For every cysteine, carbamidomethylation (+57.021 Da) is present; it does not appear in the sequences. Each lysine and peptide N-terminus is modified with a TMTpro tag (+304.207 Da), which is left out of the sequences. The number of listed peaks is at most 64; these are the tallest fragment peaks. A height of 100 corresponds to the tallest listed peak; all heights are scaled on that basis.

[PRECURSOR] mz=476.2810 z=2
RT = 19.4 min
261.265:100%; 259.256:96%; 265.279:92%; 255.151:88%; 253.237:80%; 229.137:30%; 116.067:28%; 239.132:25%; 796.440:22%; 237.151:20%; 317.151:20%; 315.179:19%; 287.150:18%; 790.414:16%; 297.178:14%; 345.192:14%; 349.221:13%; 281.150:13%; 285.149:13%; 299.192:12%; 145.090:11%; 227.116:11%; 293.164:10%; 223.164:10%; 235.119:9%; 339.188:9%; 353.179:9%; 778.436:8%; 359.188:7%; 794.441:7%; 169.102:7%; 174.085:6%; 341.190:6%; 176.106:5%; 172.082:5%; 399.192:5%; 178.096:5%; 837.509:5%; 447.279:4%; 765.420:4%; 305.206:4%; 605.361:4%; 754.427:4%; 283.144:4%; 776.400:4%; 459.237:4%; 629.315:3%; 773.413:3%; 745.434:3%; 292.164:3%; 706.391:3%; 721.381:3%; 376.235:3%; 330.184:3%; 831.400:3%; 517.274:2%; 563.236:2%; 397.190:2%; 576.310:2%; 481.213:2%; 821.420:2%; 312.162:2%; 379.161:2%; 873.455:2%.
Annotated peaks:
y6: 576.310
b4: 605.361
Candidate: AAASATR
Certainty: 90%
Modified residues: only the fixed ones | Molecular formula: C33[13C]7H71N11[15N]2O13 | Precursor error: +0.5 ppm | Intensity explained: 1% | Bonds covered: 2 of 6 | Residues whose order the peaks leave open: A2-S4, A5-R7

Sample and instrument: This one is from Cricetulus griseus. The sample: run type: fraction series; strain: CHO-K1 GS; material: cells; extract: tryptic peptides, high pH reversed-phase fraction; fraction: fraction 2. The digesting enzyme was trypsin. Note that the instrument was timsTOF Pro.